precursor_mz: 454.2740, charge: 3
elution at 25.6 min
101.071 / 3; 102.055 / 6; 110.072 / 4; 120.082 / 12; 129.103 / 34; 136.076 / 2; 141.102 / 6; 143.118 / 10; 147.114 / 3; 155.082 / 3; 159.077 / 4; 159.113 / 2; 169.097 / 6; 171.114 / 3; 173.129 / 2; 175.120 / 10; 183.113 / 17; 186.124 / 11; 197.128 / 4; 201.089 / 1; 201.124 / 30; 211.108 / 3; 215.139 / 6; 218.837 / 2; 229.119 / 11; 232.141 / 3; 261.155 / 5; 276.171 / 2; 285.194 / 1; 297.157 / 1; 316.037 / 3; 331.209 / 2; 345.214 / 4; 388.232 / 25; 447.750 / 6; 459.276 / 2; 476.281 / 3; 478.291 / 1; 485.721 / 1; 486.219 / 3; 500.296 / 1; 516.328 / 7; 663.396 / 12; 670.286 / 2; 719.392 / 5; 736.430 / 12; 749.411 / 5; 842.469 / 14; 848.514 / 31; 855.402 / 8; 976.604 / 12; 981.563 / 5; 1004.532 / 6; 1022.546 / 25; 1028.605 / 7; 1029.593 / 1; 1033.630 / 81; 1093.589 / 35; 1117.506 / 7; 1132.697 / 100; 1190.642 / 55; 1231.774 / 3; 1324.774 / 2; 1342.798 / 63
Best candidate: EVVGKGKFKGVGR
Assignment confidence: 99%
Formula: C61H105N19O16
Calculated monoisotopic mass: 1359.7987 Da
Share of listed intensity explained: 49%
Bond coverage: 11 of 12
Source protein: Endoribonuclease Dicer (DICER1, Q9UPY3)
Position in protein: 1883-1895
Taxon: Homo sapiens
Precursor neutral mass: 1359.800 Da
Peak labels: y11 (1132.697), y10 (1033.630), y8 (848.514), a2 (201.124), y4 (388.232), y6 (663.396), y9 (976.604), Imm-F (120.082), b2 (229.119), int(GK) (186.124), y1 (175.120), y5 (516.328), a1 (102.055), y10³⁺ (345.214), y12 (1231.774), b2-H2O (211.108), y2 (232.141), int(KF) (276.171), y3 (331.209), b9-H2O²⁺ (478.291), int(VGK) (285.194)

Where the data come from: The sample is from Homo sapiens. Experimental condition: extract: MHC class I immunoprecipitated peptides. Protease digestion: not performed. The measurements were made on orbitrap.